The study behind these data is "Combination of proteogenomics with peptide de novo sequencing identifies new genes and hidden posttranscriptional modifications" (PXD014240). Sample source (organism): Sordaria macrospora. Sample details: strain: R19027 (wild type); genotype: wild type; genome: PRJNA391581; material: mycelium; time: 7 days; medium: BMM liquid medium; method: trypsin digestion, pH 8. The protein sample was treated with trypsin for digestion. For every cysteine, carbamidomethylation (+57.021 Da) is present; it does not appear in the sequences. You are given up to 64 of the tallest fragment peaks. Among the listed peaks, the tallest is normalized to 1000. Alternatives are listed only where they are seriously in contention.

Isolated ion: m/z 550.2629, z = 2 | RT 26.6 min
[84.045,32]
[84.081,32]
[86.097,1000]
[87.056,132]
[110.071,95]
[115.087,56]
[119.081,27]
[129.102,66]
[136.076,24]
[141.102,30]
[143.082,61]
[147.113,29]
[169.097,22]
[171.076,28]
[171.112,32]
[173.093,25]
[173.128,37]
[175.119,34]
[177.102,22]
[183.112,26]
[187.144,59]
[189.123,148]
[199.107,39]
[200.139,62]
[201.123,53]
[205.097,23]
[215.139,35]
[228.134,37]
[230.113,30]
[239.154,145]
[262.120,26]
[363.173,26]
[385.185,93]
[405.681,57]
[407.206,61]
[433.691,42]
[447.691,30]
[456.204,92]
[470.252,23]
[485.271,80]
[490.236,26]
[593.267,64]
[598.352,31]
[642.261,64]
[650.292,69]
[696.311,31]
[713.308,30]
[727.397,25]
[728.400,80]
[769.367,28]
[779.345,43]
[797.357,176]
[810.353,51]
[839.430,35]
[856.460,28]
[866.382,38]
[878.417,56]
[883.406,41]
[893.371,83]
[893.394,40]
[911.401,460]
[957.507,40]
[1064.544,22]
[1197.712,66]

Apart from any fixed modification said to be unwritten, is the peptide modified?
No, none.

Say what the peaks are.
84.045 imm(E-H2O)
86.097 imm(L/I)
87.056 imm(N)
110.071 imm(H)
141.102 int(PA-CO)
169.097 int(PA)
171.112 a2+
177.102 int(GF-CO)
189.123 y2+
199.107 b2+
200.139 int(NI-CO)
205.097 int(GF)
228.134 int(NI)
262.120 int(FN)
407.206 b4+
447.691 b9-NH3++
456.204 b9++
593.267 b6+
650.292 b7+
769.367 a8+
779.345 b8-H2O+
797.357 b8+
883.406 y9-H2O+
893.394 b9-H2O+
911.401 b9+

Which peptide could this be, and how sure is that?
  TPAHGEGFNIG | 0.99

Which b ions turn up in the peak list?
b2, b4, b6, b7, b8 and b9.

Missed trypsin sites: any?
No.